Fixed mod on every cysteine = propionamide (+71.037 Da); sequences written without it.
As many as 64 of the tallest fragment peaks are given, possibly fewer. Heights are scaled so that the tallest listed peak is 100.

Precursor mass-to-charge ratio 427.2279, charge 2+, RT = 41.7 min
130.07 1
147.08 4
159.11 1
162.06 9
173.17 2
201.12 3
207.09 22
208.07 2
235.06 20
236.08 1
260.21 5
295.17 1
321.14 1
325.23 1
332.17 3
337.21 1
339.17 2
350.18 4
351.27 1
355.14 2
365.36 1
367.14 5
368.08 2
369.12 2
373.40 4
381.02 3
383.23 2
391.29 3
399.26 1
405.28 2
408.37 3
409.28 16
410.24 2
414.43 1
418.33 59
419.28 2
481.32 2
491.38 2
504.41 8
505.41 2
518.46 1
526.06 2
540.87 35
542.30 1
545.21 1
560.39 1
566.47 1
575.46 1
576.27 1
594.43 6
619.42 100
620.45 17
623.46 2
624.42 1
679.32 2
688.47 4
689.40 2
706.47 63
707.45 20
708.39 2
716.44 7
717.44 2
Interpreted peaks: [(147.08, "y1"), (207.09, "a2"), (235.06, "b2"), (260.21, "y2"), (332.17, "b3-H2O"), (350.18, "b3"), (351.27, "b3 iso1"), (373.40, "y3"), (418.33, "precursor-H2O 2+"), (504.41, "y4"), (505.41, "y4 iso1"), (594.43, "b5"), (619.42, "y5"), (620.45, "y5 iso1"), (688.47, "y6-H2O"), (706.47, "y6"), (707.45, "b6"), (708.39, "b6 iso1")]
Peptide candidates: {"FSDMLLK": "99%"}
Chemical formula: C39H64N8O11S | Calculated mass: 852.4415 Da | Mass error: -0.3 ppm | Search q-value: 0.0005 | Order not fixed by the main ion series: none

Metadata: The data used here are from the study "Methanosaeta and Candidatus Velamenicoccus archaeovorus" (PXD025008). The sample: run type: fraction series; organism: Methanosaeta and Candidatus Velamenicoccus archaeovorus (enrichment culture); material: cells; medium: methanogenic medium with limonene as carbon source; fraction: gel slice 01. Protease for the digest: trypsin. Data were collected with CID fragmentation on LTQ Orbitrap Velos. MS2 resolution: low (0.5 m/z tolerance).